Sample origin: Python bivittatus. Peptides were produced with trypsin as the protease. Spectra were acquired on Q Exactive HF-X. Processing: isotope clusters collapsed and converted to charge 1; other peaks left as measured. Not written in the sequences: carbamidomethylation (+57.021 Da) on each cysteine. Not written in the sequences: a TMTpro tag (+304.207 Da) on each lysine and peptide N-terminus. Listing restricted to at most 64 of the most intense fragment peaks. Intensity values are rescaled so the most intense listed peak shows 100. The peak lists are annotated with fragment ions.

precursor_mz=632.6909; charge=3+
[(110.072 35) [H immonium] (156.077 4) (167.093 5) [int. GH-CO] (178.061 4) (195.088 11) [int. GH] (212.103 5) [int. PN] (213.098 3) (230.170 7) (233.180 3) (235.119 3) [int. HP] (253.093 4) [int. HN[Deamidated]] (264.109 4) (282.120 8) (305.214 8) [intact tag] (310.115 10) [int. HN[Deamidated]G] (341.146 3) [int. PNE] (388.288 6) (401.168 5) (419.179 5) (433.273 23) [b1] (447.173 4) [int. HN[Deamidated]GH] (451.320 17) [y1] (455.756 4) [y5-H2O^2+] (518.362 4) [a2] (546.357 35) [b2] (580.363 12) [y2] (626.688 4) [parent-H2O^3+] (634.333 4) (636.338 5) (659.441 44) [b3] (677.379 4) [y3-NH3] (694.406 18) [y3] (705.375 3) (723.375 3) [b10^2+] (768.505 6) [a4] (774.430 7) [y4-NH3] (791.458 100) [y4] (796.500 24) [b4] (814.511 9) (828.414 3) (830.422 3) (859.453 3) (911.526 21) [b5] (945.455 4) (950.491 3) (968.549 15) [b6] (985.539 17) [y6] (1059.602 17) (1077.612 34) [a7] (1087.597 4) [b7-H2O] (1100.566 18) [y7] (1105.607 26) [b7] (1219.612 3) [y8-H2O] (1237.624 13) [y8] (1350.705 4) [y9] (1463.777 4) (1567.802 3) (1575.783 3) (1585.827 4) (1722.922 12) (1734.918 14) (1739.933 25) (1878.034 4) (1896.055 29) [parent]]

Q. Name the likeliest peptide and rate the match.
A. QLIHN[Deamidated]GHPNEK
Match confidence: very high

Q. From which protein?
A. Spectrin beta chain (LOC103066834, A0A9F2N7W4), residues 914 to 924.

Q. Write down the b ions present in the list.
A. b1, b2, b3, b4, b5, b6, b7 and b10.

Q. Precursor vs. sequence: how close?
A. -0.1 ppm, based on a calculated m/z of 632.6910.